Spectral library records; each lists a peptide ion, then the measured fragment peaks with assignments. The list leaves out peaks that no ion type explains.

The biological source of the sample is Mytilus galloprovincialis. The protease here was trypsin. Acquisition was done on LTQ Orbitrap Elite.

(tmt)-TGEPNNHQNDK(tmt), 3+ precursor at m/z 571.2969
• 101.07:5 Q immonium
• 110.07:100 H immonium
• 212.10:3 int. PN
• 230.17:40 cleaved tag
• 252.11:3 int. NH
• 266.12:5 int. HQ
• 326.15:2 int. PNN
• 331.22:7 b1
• 376.27:21 y1
• 388.24:8 b2
• 463.20:3 int. PNNH
• 489.29:15 a3
• 491.30:18 y2
• 517.28:80 b3
• 588.31:5 y3-NH3
• 605.34:56 y3
• 614.33:7 b4
• 700.38:16 a5
• 716.38:23 y4-NH3
• 728.37:41 b5
• 733.40:42 y4
• 814.42:28 a6
• 825.39:7 b6-NH3
• 842.42:64 b6
• 870.46:7 y5
Match probability: 0.99

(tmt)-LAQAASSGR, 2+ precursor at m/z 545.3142
• 101.07:6 Q immonium
• 112.09:5 R-NH3 immonium
• 158.09:28 y1-NH3
• 175.12:28 y1
• 215.11:14 y2-NH3
• 230.11:4 int. AAS
• 230.17:100 cleaved tag
• 232.14:7 y2
• 271.14:14 int. AQA
• 302.15:13 y3-NH3
• 315.26:22 a1
• 319.17:9 y3
• 342.18:7 int. AQAA
• 343.25:29 b1
• 389.18:7 y4-NH3
• 406.20:4 y4
• 414.29:28 b2
• 477.24:7 y5
• 514.35:8 a3
• 531.25:4 y6-NH3
• 542.35:55 b3
• 548.28:11 y6
• 585.39:8 a4
• 613.39:47 b4
• 656.42:5 a5
• 676.33:17 y7
• 684.42:33 b5
• 747.37:73 y8
• 753.45:7 b6-H2O
• 771.46:12 b6
• 840.48:7 b7-H2O
Match probability: 0.99

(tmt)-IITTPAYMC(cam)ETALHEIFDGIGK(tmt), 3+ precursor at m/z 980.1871
• 110.07:48 H immonium
• 136.08:24 Y immonium
• 230.17:43 cleaved tag
• 315.26:19 a1
• 343.25:21 b1
• 391.13:11 int. C(cam)ET
• 433.30:24 y2
• 456.34:14 b2
• 557.38:23 b3
• 603.40:86 y4
• 658.43:48 b4
• 718.43:31 y5
• 826.52:68 b6
• 865.49:36 y6
• 978.58:43 y7
• 989.58:100 b7
• 1107.62:31 y8
• 1120.62:61 b8
• 1244.69:33 y9
Match probability: 0.99

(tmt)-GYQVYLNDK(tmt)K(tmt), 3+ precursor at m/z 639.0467
• 101.07:4 Q immonium
• 136.08:41 Y immonium
• 230.17:100 cleaved tag
• 259.20:4 a1
• 287.19:11 b1
• 376.28:32 y1
• 422.26:10 a2
• 450.26:18 b2
• 550.32:9 a3
• 578.32:54 b3
• 649.39:12 a4
• 677.38:35 b4
• 733.53:6 y2
• 812.45:5 a5
• 840.45:26 b5
• 953.54:16 b6
• 962.60:13 y4
• 1075.69:19 y5
• 1182.60:18 b8
• 1238.75:16 y6
• 1337.81:10 y7
Match probability: 0.99